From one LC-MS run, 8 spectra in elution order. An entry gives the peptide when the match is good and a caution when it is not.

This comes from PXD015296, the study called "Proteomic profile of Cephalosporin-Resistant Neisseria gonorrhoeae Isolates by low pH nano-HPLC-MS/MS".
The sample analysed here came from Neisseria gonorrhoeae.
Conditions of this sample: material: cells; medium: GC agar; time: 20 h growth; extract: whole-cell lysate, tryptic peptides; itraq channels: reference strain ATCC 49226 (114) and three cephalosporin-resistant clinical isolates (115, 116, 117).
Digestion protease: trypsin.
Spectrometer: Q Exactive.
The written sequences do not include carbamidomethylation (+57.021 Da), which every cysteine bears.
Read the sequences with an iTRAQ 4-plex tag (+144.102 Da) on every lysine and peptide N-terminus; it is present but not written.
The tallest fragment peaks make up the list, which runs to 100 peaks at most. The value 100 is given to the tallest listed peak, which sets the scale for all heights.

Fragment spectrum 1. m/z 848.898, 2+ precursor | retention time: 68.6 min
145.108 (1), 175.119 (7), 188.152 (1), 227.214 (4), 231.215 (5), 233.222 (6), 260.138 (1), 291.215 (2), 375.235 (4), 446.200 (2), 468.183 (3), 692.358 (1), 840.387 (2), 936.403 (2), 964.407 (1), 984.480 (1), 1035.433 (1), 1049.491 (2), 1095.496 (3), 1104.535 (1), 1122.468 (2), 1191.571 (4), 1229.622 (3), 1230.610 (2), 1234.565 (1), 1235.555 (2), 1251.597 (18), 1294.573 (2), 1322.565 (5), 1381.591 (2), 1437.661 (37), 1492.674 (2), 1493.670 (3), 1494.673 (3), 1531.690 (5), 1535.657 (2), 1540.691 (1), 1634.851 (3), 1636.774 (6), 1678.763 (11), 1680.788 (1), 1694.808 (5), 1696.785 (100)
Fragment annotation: 175.119 is y(1), 375.235 is y(3), 1229.622 is y(10), 1437.661 is y(12), 260.138 is b(1), 468.183 is b(3), 1322.565 is b(10), 1294.573 is a(10), 840.387 is precursor-NH3^2, 1696.785 is precursor, 145.108 is whole tag
Best hit: DADSYQYLAESIR plus a sodium ion in place of a proton (+21.982 Da), site not determined
Certainty: speculative, 30%
Lower-ranked matches: none of these, fair, 70%
Precursor neutral mass: 1695.781 Da

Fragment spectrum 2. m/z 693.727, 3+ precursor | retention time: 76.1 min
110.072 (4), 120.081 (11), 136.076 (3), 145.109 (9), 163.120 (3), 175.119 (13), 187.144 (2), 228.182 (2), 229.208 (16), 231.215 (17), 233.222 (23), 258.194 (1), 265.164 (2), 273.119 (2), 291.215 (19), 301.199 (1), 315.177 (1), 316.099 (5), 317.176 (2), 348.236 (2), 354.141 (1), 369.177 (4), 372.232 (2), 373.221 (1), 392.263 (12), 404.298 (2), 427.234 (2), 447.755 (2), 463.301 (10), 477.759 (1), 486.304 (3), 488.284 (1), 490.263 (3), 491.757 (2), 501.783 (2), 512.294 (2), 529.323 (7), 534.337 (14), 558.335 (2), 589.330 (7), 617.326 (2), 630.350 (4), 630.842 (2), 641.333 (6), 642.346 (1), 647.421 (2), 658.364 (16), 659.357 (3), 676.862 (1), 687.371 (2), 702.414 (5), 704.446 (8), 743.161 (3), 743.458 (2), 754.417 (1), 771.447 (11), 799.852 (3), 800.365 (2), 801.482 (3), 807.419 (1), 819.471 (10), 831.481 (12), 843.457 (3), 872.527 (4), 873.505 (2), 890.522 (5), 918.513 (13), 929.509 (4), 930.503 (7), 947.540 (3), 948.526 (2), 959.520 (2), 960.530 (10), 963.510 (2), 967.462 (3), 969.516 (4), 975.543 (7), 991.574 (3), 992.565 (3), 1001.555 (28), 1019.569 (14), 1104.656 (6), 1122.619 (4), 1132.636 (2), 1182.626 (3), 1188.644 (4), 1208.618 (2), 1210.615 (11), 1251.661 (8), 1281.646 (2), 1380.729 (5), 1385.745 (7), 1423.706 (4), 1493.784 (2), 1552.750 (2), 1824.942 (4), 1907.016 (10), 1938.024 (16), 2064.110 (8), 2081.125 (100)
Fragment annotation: 291.215 is y(1), 392.263 is y(2), 463.301 is y(3), 534.337 is y(4), 647.421 is y(5), 704.446 is y(6), 819.471 is y(7), 947.540 is y(8), 529.323 is b(3), 265.164 is b(3)^2, 658.364 is b(4), 771.447 is b(5), 918.513 is b(6), 1019.569 is b(7), 1132.636 is b(8), 929.509 is y(8)-H2O, 930.503 is y(8)-NH3, 702.414 is y(12)-H2O^2, 512.294 is b(3)-NH3, 641.333 is b(4)-NH3, 754.417 is b(5)-NH3, 1001.555 is b(7)-H2O, 743.458 is a(5), 890.522 is a(6), 991.574 is a(7), 1104.656 is a(8), 490.263 is int. FTIQ, 120.081 is imm F, 145.109 is whole tag
Best hit: RLDEIFTIQN(deam)GIAATK
Certainty: good, 90%
PTMs: deamidation on N10
Calculated monoisotopic mass: 2078.1615 Da
Precursor neutral mass: 2078.159 Da
Order not shown by the fragments: R1-D3

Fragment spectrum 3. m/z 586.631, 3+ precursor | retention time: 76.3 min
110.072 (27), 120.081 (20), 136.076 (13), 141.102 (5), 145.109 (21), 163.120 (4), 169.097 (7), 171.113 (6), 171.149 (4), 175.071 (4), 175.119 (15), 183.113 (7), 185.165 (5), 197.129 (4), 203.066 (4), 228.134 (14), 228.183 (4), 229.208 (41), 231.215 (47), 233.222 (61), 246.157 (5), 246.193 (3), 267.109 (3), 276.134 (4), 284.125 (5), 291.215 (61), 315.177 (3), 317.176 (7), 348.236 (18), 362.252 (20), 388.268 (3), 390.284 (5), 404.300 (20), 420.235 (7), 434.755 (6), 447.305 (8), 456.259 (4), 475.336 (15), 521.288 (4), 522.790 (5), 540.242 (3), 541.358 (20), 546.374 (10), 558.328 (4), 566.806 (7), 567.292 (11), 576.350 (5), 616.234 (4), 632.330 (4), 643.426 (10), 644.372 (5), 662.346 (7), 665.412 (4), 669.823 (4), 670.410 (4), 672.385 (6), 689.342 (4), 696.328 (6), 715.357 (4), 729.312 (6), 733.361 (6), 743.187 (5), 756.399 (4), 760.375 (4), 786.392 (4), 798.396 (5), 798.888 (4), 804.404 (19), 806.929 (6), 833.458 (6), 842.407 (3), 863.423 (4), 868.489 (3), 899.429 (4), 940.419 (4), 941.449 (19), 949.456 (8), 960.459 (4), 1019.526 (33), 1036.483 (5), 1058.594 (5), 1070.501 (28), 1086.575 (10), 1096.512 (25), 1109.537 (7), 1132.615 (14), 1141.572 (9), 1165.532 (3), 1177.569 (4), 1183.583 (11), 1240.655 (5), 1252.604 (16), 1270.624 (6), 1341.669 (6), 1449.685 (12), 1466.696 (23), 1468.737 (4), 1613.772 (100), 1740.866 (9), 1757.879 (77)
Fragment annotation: nothing assigned
Best hit: no confident match
Precursor neutral mass: 1756.871 Da

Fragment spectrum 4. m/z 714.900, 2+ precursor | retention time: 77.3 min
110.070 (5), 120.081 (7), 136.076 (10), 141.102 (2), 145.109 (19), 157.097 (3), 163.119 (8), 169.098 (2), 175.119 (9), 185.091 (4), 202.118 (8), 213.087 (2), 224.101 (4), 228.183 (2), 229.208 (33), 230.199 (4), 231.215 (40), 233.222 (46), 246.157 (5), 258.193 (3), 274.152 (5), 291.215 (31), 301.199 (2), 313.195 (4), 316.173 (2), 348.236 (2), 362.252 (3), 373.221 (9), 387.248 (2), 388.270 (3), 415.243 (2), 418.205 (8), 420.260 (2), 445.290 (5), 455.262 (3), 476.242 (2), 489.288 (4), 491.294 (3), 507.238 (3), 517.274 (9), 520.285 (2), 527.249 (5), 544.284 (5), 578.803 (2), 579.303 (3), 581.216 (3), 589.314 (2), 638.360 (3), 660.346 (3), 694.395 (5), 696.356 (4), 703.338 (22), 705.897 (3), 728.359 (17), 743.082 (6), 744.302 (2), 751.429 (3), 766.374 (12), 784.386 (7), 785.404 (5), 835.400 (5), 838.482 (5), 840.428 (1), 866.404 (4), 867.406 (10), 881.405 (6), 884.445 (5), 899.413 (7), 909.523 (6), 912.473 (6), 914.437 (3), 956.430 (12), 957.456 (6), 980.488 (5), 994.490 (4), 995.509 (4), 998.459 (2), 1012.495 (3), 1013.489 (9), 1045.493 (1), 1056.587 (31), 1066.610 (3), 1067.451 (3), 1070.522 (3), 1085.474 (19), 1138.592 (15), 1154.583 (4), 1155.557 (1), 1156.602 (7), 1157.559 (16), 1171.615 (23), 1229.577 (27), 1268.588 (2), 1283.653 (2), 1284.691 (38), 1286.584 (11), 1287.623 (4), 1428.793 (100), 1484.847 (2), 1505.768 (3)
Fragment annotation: 291.215 is y(1), 638.360 is y(4), 838.482 is y(6), 909.523 is y(7), 455.262 is y(7)^2, 1056.587 is y(8), 1171.615 is y(9), 258.193 is b(1), 373.221 is b(2), 520.285 is b(3), 1138.592 is b(9), 1154.583 is y(9)-NH3, 660.346 is b(5)-H2O, 230.199 is a(1), 705.897 is precursor-H2O^2, 1428.793 is precursor, 120.081 is imm F, 145.109 is whole tag
Best hit: IDFASLPLDK plus a sodium ion in place of a proton (+21.982 Da), site not determined
Certainty: good, 90%
Precursor neutral mass: 1427.785 Da

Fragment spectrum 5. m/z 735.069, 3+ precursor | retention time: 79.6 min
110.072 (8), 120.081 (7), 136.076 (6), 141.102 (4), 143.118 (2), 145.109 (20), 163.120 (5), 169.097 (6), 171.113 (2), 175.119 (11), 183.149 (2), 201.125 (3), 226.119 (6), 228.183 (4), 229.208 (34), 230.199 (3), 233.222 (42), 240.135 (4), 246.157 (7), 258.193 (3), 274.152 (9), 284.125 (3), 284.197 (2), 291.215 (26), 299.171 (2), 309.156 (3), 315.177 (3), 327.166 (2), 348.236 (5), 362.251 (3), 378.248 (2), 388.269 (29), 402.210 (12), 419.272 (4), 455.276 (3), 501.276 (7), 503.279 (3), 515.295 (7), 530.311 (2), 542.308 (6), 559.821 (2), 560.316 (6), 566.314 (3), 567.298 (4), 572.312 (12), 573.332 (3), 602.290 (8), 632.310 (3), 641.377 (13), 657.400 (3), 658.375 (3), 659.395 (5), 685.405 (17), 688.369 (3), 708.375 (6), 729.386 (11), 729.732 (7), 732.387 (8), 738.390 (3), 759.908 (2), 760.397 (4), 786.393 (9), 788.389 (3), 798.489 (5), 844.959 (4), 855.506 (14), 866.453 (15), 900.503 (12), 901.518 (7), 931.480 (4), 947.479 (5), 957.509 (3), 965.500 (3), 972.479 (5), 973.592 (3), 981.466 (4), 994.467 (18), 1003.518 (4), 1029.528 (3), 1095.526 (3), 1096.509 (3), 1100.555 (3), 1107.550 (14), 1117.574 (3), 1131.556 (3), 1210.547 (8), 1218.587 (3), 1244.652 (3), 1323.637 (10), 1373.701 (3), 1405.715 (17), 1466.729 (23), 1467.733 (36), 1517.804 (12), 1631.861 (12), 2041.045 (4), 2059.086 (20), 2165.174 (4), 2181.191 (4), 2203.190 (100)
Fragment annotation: 291.215 is y(1), 388.269 is y(2), 994.467 is y(9), 1107.550 is y(10), 1405.715 is y(13), 759.908 is y(14)^2, 844.959 is y(16)^2, 274.152 is b(1), 402.210 is b(2), 515.295 is b(3), 572.312 is b(4), 685.405 is b(5), 798.489 is b(6), 855.506 is b(7), 1517.804 is b(14), 1631.861 is b(15), 1218.587 is y(11)-NH3, 246.157 is a(1), 729.386 is precursor-NH3^3, 2203.190 is precursor, 284.197 is int. LGL, 299.171 is int. QLG, 145.109 is whole tag
Best hit: EQLGLLGLQLGGGDNPSPK with a sodium ion in place of a proton (+21.982 Da); the site is not settled
Certainty: good, 90%
Precursor neutral mass: 2202.185 Da

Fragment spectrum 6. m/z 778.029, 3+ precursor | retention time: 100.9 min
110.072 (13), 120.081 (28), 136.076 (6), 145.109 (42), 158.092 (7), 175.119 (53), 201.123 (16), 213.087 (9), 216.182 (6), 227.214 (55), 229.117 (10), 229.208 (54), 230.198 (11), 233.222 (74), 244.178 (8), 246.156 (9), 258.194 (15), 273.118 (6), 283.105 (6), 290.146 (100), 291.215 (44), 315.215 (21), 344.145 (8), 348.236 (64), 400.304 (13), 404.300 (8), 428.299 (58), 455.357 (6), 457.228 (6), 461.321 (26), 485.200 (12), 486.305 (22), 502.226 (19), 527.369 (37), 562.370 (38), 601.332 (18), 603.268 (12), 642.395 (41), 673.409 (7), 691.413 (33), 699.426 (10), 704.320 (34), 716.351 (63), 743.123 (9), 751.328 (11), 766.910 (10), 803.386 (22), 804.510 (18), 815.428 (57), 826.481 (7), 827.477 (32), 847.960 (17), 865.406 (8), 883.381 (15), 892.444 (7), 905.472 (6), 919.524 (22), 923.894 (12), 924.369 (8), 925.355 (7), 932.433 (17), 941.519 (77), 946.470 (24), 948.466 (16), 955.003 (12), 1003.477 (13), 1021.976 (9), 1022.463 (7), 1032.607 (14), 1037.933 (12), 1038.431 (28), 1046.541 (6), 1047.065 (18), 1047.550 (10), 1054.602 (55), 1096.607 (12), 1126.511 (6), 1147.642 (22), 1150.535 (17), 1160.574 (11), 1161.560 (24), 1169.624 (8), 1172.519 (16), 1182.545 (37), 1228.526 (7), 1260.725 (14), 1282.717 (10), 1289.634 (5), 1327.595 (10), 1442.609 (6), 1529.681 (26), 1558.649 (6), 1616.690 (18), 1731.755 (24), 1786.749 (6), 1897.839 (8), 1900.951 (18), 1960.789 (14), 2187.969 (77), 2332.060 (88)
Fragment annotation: 175.119 is y(1), 290.146 is y(2), 502.226 is y(4), 603.268 is y(5), 704.320 is y(6), 803.386 is y(7), 932.433 is y(8), 1003.477 is y(9), 1150.535 is y(10), 1731.755 is y(15), 923.894 is y(16)^2, 258.194 is b(1), 486.305 is b(3), 601.332 is b(4), 716.351 is b(5), 815.428 is b(6), 946.470 is b(7), 1182.545 is b(9), 1529.681 is b(12), 158.092 is y(1)-NH3, 273.118 is y(2)-NH3, 485.200 is y(4)-NH3, 230.198 is a(1), 344.145 is int. LDD, 120.081 is imm F, 145.109 is whole tag
Best hit: LLDDDVMVDFAEVTTPDDR with a sodium ion in place of a proton (+21.982 Da); the site is not settled
Certainty: good, 90%
Precursor neutral mass: 2331.065 Da

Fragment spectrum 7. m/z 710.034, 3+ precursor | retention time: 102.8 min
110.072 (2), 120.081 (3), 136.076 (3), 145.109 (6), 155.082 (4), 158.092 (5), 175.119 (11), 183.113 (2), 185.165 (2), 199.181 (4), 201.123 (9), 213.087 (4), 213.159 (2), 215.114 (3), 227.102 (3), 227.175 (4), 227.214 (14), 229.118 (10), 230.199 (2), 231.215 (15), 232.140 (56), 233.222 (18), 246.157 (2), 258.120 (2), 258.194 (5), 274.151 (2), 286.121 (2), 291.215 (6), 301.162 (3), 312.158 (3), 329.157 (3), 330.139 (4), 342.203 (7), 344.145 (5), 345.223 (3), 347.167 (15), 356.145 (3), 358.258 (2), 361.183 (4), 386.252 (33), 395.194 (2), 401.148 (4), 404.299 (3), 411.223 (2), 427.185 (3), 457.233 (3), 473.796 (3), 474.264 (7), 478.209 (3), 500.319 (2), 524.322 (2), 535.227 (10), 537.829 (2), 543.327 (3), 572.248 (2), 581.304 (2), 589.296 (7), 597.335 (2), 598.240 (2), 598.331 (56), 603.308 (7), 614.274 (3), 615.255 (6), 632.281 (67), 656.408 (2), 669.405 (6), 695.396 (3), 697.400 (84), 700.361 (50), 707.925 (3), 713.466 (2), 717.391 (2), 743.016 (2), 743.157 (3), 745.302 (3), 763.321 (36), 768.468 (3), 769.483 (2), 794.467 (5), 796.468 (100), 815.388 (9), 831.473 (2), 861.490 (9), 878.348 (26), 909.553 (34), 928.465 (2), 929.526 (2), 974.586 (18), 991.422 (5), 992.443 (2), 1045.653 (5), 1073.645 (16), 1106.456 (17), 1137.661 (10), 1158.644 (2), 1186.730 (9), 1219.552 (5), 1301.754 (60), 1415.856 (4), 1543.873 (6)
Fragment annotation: 175.119 is y(1), 232.140 is y(2), 347.167 is y(3), 478.209 is y(4), 535.227 is y(5), 632.281 is y(6), 763.321 is y(7), 878.348 is y(8), 1106.456 is y(10), 1219.552 is y(11), 258.194 is b(1), 386.252 is b(2), 598.331 is b(4), 697.400 is b(5), 796.468 is b(6), 909.553 is b(7), 1137.661 is b(9), 158.092 is y(1)-NH3, 215.114 is y(2)-NH3, 329.157 is y(3)-H2O, 330.139 is y(3)-NH3, 615.255 is y(6)-NH3, 581.304 is b(4)-NH3, 230.199 is a(1), 358.258 is a(2), 669.405 is a(5), 768.468 is a(6), 155.082 is int. PG, 185.165 is int. VL-CO, 199.181 is int. LL-CO, 201.123 is int. LD-CO, 213.087 is int. PD, 213.159 is int. VL, 227.175 is int. LL, 229.118 is int. LD, 286.121 is int. MPG, 312.158 is int. PDV, 342.203 is int. LLD, 344.145 is int. DLD, 401.148 is int. DMPG, 411.223 is int. PDVV, 145.109 is whole tag
Best hit: LQPDVVLLDLDMPGMN(deam)GR
Certainty: firm, 99%
PTMs: deamidation on N16
Calculated monoisotopic mass: 2127.0826 Da
Precursor neutral mass: 2127.080 Da
Order not shown by the fragments: P3-D4

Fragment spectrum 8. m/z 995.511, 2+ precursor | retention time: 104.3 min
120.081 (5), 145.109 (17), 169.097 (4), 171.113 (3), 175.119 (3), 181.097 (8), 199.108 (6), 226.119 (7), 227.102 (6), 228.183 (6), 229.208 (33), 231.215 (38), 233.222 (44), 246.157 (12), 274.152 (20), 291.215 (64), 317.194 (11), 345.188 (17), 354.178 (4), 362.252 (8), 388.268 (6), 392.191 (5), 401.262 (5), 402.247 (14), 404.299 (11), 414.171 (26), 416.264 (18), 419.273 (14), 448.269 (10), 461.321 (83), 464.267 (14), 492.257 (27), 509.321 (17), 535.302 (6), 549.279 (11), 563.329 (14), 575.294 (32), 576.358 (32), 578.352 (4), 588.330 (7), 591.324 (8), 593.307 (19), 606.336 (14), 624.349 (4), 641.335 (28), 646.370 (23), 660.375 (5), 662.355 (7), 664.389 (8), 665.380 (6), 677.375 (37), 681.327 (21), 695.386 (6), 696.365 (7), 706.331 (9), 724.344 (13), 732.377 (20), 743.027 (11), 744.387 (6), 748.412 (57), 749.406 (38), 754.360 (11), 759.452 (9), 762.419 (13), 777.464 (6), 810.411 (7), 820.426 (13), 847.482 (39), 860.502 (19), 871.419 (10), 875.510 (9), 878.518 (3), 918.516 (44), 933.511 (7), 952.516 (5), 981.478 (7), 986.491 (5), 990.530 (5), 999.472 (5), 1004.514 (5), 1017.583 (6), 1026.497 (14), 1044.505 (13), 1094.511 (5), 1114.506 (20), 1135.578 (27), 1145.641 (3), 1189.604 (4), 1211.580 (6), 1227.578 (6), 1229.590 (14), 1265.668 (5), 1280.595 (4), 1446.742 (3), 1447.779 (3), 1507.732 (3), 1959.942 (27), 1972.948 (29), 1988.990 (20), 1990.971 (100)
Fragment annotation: 291.215 is y(1), 404.299 is y(2), 461.321 is y(3), 762.419 is y(5), 875.510 is y(6), 990.530 is y(7), 1265.668 is y(9), 274.152 is b(1), 345.188 is b(2), 492.257 is b(3), 593.307 is b(4), 724.344 is b(5), 871.419 is b(6), 999.472 is b(7), 1114.506 is b(8), 1227.578 is b(9), 575.294 is b(4)-H2O, 706.331 is b(5)-H2O, 246.157 is a(1), 317.194 is a(2), 464.267 is a(3), 986.491 is precursor-NH3^2, 1988.990 is precursor, 120.081 is imm F, 145.109 is whole tag
Best hit: EAFTMFQDLWN(deam)GIK selected as M+1
Certainty: good, 90%
PTMs: deamidation on N11
Calculated monoisotopic mass: 1987.9957 Da
Precursor neutral mass: 1989.007 Da (M+1 peak)
Order not shown by the fragments: W10-N11